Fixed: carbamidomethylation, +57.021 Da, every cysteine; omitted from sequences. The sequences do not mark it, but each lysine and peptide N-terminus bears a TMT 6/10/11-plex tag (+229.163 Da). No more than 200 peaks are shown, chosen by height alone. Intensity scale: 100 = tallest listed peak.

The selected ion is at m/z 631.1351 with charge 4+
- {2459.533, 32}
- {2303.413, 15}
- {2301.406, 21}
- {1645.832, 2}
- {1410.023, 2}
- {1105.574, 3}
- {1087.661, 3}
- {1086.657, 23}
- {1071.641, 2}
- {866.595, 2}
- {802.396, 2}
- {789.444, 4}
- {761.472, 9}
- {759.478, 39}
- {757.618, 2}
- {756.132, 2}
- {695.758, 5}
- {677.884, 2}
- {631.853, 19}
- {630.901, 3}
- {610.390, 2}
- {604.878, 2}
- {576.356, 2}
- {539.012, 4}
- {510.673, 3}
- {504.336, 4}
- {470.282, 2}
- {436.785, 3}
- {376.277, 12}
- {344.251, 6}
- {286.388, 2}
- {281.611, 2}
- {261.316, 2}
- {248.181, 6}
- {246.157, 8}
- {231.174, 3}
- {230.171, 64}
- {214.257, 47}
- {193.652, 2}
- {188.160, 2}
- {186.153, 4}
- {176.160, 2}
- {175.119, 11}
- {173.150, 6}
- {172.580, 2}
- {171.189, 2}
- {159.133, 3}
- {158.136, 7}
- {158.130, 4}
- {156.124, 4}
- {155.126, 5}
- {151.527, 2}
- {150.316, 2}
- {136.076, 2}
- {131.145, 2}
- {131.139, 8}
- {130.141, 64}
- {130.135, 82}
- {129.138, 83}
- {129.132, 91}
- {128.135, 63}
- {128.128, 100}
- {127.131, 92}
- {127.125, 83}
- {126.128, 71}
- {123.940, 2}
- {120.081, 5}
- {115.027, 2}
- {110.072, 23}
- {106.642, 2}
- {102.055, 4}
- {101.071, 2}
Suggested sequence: KGDIVDIKGM[Oxidation]GTVQK (prob. 90%)
Modified residues: oxidation on M10
Monoisotopic mass: 2520.5121 Da
Precursor error: -0.3 ppm
Bond coverage: 6 of 14
Source protein: Large ribosomal subunit protein eL21 (RPL21, P46778)
Residues: 36-50
Measured neutral mass: 2520.511 Da
Order not shown by the fragments: K1-D3, V5-D6, I7-M10, G11-V13
Ion assignments: Imm-Q = 101.071, reporter = 126.128, reporter = 127.125, reporter = 127.131, reporter = 128.128, reporter = 128.135, reporter = 129.132, reporter = 129.138, reporter = 130.135, reporter = 130.141, reporter = 131.139, reporter = 131.145, intact tag = 230.171, intact tag isotope = 231.174, y1 = 376.277, b4(2+) = 436.785, y2 = 504.336, b3 = 759.478, y5 = 761.472, b6 = 1086.657, b6 isotope = 1087.661

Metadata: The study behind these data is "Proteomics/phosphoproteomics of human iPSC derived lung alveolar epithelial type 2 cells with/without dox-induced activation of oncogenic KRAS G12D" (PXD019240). The analysed material came from Homo sapiens. Recorded for this sample: strain: iPSC line with NKX2-1 GFP and SFTPC tdTomato reporters; material: iPSC-derived alveolar epithelial type 2 cells; genotype: doxycycline-inducible KRAS G12D in AAVS1; extract: whole proteome; tmt mix: doxycycline vs vehicle. The protease here was trypsin. Acquisition instrument: Q Exactive HF-X. Fragment m/z values are singly charged equivalents where a charge could be assigned, and as recorded otherwise.